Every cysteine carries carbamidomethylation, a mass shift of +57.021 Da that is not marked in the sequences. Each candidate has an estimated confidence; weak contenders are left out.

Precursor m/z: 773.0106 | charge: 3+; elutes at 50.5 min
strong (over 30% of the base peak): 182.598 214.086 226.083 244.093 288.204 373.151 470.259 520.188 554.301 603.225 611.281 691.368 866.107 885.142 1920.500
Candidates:
1. ENFM[Oxidation]TVDQDGSGTVEHHELR: 60%
2. none of these: 40%
Precursor neutral mass: 2316.010 Da
Annotated peaks: 373.151 is b3-18 | 288.204 is y2 | 244.093 is b2 | 226.083 is b2-18 | 691.368 is y5 | 554.301 is y4 | 520.188 is b4-18

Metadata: Derived from Homo sapiens. The sample: material: wound fluid; clinical group: fingertip amputation wound; treatment: silicone finger cap. Proteolytic enzyme: trypsin. MS/MS acquired on Q Exactive HF.